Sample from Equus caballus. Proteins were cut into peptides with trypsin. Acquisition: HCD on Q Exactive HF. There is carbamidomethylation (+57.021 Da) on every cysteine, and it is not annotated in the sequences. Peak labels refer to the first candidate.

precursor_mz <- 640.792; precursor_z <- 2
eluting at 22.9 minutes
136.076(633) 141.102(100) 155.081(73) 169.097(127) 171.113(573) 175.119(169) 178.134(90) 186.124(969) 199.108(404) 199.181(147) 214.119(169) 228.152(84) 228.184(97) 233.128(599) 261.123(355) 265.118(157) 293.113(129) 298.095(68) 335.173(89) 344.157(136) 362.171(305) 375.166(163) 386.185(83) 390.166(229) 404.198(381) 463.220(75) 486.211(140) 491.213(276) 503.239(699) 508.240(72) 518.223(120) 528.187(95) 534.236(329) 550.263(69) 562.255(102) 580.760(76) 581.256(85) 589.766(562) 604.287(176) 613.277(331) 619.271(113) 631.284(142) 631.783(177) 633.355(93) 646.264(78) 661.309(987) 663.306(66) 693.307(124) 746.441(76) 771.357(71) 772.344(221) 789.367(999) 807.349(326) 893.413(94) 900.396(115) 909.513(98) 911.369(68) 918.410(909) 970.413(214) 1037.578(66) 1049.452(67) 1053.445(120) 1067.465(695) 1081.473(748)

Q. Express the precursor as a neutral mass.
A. 1279.569 Da, where the mass equals 2 times (m/z − 1.00728).

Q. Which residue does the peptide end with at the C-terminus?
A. K, that is, lysine.

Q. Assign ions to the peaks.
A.
y_3 404.198
y_6 693.307
y_7 807.349
y_8 970.413
y_9 1067.465
y_9^2 534.236
b_2 214.119
y_3-H2O 386.185
y_9-H2O 1049.452
a_2 186.124
prec-H2O^2 631.783
int(PYN) 375.166
imm(Y) 136.076

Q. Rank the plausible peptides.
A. NVPYNMGTPCK
Certainty: 99%

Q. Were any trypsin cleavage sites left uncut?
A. Missed cleavages: none.

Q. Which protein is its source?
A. Cysteine rich secretory protein 1 (CRISP1, A0A9R1SSQ2), residues 248 to 258 (shared; other genes: 1).